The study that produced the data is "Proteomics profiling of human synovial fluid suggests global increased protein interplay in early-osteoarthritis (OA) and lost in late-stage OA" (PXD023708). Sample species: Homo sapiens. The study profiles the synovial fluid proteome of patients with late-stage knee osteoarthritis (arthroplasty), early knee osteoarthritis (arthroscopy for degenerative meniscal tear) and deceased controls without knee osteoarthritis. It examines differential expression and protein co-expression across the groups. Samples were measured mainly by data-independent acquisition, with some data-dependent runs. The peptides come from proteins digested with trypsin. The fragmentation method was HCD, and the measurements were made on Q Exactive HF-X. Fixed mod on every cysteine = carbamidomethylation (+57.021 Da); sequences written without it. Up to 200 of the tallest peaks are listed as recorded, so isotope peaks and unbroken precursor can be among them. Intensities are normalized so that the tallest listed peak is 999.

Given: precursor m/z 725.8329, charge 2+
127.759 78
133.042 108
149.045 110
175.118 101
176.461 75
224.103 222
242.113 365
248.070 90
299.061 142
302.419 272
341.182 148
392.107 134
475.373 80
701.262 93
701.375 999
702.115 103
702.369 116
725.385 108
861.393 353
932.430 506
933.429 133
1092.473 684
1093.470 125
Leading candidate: GTTVCACPPGFAGR
Confidence: 90%
Modified residues: only the fixed ones
Molecular formula: C60H95N19O19S2
Share of listed intensity explained: 68%
Bonds covered: 5 of 13
Protein's organism: Homo sapiens
Observed mass: 1449.651 Da
Order taken from the database: G1-V4, P8-G13
Annotation:
133.04 → C(cam) immonium
175.12 → y_1
242.11 → b_3-H2O
341.18 → b_4-H2O
701.38 → y_7
861.39 → y_8
932.43 → y_9
933.43 → y_9+i
1092.47 → y_10
1093.47 → y_10+i